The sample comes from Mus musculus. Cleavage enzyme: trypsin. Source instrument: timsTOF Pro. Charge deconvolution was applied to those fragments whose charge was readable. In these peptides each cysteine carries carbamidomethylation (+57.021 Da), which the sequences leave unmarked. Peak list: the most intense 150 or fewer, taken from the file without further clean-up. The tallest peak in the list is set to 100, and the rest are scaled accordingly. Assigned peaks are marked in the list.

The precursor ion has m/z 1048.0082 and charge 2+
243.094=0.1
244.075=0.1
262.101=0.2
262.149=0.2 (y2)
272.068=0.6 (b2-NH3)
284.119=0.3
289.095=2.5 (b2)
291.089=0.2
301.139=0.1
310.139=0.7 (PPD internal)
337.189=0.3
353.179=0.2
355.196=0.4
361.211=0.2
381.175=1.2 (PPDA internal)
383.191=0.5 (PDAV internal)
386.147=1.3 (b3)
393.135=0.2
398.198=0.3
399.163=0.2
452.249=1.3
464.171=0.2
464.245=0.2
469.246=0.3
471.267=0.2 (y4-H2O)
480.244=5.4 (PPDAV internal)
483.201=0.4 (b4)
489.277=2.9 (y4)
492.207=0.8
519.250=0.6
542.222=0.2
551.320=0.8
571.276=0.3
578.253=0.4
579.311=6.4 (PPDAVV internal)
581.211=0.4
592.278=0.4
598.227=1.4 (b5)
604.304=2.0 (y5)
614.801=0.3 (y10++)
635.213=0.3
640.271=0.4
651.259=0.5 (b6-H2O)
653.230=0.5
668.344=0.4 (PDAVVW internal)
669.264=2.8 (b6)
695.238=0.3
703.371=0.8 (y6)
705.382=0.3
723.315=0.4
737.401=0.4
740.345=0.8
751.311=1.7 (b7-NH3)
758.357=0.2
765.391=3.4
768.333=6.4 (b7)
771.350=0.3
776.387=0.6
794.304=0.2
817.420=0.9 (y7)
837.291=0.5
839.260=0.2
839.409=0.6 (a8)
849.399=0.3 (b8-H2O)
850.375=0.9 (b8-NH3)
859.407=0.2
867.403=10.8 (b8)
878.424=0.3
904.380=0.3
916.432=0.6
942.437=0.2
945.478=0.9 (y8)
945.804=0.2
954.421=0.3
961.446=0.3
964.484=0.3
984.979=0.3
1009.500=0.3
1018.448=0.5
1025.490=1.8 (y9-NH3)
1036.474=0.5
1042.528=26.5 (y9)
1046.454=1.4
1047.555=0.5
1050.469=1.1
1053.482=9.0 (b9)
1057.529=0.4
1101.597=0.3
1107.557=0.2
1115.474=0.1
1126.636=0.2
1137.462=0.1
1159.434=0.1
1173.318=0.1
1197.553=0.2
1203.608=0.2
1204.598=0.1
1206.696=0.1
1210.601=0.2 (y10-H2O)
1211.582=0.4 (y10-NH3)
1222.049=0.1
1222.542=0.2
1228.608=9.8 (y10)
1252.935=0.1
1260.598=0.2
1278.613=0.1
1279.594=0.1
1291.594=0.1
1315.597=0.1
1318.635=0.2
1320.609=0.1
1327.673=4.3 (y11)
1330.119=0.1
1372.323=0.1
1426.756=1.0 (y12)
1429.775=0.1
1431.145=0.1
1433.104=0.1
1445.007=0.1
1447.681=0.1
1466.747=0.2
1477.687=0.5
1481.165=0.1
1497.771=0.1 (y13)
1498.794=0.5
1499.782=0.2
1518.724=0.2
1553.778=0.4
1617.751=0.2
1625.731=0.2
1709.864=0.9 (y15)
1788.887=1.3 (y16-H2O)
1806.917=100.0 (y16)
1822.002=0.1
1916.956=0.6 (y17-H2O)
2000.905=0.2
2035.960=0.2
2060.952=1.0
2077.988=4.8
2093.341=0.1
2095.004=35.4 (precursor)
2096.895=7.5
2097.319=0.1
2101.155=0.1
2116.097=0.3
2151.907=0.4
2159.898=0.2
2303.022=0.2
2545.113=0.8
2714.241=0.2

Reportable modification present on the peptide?
No modification to report.

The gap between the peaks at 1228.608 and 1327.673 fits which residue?
Gap 99.065: valine (V), residue mass 99.068.

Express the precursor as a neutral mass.
First m/z − 1.00728, then × 2: 2094.002 Da.

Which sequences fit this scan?
CQPPDAVVWPQNVDQVSR [99%]

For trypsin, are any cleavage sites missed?
None present.